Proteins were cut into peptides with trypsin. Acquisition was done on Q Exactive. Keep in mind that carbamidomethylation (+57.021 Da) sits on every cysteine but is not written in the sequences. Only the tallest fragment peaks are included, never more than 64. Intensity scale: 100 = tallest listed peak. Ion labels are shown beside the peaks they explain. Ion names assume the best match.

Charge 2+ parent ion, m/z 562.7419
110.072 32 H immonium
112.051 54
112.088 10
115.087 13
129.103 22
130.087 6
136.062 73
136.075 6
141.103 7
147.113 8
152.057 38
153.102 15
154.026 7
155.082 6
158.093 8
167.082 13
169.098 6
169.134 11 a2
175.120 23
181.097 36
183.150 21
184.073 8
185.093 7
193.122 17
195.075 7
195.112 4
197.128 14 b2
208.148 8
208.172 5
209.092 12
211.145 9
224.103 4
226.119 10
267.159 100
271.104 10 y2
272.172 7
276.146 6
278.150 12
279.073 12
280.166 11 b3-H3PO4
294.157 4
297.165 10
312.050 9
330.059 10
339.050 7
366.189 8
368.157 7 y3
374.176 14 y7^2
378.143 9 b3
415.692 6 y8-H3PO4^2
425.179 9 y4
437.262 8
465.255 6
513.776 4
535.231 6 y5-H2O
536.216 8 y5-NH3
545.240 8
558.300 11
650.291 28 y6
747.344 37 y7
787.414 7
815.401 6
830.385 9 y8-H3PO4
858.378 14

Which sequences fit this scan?
VPT[+79.9663]PPQGPHD
How sure: almost certain, 99%

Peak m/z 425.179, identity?
m/z 425.179 is y4: the last 4 residues (GPHD), charge 1+.

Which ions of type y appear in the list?
y2, y3, y4, y6 and y7.